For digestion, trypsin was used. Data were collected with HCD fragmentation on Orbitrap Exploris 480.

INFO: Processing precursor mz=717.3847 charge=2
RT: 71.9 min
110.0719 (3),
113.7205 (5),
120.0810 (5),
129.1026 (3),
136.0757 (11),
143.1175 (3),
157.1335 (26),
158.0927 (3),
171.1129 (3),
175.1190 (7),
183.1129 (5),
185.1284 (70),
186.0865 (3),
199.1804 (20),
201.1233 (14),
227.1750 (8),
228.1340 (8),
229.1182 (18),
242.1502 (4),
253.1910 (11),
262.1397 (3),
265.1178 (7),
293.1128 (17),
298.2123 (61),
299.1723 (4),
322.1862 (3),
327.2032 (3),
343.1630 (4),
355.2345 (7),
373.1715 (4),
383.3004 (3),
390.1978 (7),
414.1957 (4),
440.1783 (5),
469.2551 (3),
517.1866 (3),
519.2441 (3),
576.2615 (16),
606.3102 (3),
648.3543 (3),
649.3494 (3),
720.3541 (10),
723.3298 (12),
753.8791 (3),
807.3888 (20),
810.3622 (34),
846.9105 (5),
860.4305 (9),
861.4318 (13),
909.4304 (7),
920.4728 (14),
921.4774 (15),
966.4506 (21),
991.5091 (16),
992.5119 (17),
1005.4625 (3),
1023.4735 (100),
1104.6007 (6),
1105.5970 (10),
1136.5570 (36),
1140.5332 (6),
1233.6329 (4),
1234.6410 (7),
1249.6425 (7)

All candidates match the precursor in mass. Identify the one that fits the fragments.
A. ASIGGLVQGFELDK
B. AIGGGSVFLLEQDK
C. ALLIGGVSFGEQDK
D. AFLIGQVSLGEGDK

C, ALLIGGVSFGEQDK. b and y ions that find a matching peak: 2 for A, 7 for B, 13 for C and 1 for D.

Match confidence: 0.99
Peak labels:
immonium F: 120.0810
y1-H2O: 129.1026
int(IG-CO): 143.1175
a2: 157.1335
int(IG): 171.1129
b2: 185.1284
int(LL-CO): 199.1804
int(LL): 227.1750
int(IGG): 228.1340
y2: 262.1397
b3: 298.2123
int(IGGV): 327.2032
y3-NH3: 373.1715
y3: 390.1978
y4: 519.2441
y5: 576.2615
y6: 723.3298
y7: 810.3622
y8: 909.4304
y9: 966.4506
y10-H2O: 1005.4625
y10: 1023.4735
y11: 1136.5570
y12: 1249.6425
Probable co-eluting peptide: IDINADGSQELALSGGHFFR (3+), giving y1 175.1190, b2 229.1182, y2 322.1862, y3 469.2551, y4 606.3102, y6 720.3541, y7 807.3888, y8 920.4728, y9 991.5091, y10 1104.6007, y11 1233.6329